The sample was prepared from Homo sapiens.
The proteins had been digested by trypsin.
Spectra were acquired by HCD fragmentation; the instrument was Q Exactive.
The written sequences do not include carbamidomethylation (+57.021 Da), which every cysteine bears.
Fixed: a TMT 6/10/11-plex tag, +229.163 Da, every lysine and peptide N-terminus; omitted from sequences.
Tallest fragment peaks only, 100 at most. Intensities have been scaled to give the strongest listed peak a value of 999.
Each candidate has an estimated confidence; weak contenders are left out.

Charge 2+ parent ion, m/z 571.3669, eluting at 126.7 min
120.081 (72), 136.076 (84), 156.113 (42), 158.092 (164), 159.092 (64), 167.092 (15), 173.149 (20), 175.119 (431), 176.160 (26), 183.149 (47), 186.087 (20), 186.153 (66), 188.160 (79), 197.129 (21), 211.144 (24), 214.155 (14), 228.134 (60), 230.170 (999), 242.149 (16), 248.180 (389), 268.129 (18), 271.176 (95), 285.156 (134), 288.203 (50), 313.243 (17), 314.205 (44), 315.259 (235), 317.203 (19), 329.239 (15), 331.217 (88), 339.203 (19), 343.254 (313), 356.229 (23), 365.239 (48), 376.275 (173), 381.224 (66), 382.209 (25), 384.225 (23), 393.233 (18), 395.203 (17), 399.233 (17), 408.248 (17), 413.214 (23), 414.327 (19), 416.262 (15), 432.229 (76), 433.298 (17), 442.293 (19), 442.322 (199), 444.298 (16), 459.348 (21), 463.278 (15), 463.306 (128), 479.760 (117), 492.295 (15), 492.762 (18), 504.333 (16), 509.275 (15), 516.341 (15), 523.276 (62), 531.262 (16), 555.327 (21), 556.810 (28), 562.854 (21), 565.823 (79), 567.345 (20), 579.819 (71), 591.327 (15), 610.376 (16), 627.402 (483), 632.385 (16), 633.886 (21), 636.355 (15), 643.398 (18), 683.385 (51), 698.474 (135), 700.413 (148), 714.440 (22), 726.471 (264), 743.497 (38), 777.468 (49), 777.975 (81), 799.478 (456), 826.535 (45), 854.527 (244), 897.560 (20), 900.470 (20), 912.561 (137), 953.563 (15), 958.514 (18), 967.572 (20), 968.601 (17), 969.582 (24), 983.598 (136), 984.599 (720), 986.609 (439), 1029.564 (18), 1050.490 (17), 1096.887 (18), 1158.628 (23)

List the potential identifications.
IVQGVQLR
Estimated confidence: 98%

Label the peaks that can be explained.
158.092 [y(1)-NH3]; 175.119 [y(1)]; 230.170 [intact tag]; 271.176 [y(2)-NH3]; 285.156 [internal VQG]; 288.203 [y(2)]; 315.259 [a(1)]; 343.254 [b(1)]; 384.225 [internal VQGV]; 399.233 [y(3)-NH3]; 413.214 [internal QGVQ]; 414.327 [a(2)]; 416.262 [y(3)]; 442.322 [b(2)]; 555.327 [y(5)-NH3]; 562.854 [precursor-NH3²⁺]; 610.376 [b(4)-NH3]; 627.402 [b(4)]; 683.385 [y(6)-NH3]; 698.474 [a(5)]; 700.413 [y(6)]; 726.471 [b(5)]; 799.478 [y(7)]; 826.535 [a(6)]; 854.527 [b(6)]

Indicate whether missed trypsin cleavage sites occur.
None were missed.

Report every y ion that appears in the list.
y1, y2, y3, y6 and y7.

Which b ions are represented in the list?
b1, b2, b4, b5 and b6.

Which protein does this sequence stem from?
Brain-specific serine protease 4 (PRSS22, Q9GZN4), residues 288 to 295.